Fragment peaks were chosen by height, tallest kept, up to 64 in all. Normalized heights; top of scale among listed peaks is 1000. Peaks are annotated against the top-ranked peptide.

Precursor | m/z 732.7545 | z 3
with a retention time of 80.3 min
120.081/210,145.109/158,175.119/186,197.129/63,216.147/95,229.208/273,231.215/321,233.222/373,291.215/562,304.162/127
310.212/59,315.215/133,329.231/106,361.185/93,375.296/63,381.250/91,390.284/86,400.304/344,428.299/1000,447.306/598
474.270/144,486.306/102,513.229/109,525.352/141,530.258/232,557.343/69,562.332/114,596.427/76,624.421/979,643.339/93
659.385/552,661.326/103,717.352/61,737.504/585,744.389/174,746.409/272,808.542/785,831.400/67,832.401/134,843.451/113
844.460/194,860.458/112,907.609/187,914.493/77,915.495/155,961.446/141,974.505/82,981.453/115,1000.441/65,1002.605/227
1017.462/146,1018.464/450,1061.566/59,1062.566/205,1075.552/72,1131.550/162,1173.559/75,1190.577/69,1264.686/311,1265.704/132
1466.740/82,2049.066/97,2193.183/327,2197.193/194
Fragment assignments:
428.30  b3
624.42  b5
808.54  b7
447.31  y3
737.50  b6
291.22  y1
659.39  y5
400.30  a3
907.61  b8
145.11  cleaved tag
525.35  b4
315.22  b2
562.33  y4
860.46  y7
381.25  internal PVIA
390.28  y2
974.51  y8
596.43  a5
1173.56  y10-NH3
1075.55  y9
1190.58  y10
197.13  internal PV
310.21  internal IPV
Interpretation: (itraq4)-LGIPVIAVVDTNNSPDGVK(itraq4) [very high]
Chemical formula: C92[13C]6H166N24[15N]2O30; Theoretical neutral mass: 2195.2405 Da; Explained intensity: 51%; Protein: Small ribosomal subunit protein uS2 (rpsB, Q5F5F3); Residues: 179-197; Taxon: Neisseria gonorrhoeae; Measured neutral mass: 2195.242 Da; Order not fixed by the main ion series: L1-G2, N13-S14

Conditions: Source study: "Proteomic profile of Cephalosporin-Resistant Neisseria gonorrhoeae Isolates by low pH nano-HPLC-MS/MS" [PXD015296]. The sample under study is from Neisseria gonorrhoeae. Conditions of this sample: material: cells; medium: GC agar; time: 20 h growth; extract: whole-cell lysate, tryptic peptides; itraq channels: reference strain ATCC 49226 (114) and three cephalosporin-resistant clinical isolates (115, 116, 117). For digestion, trypsin was used. The spectra were recorded on Q Exactive.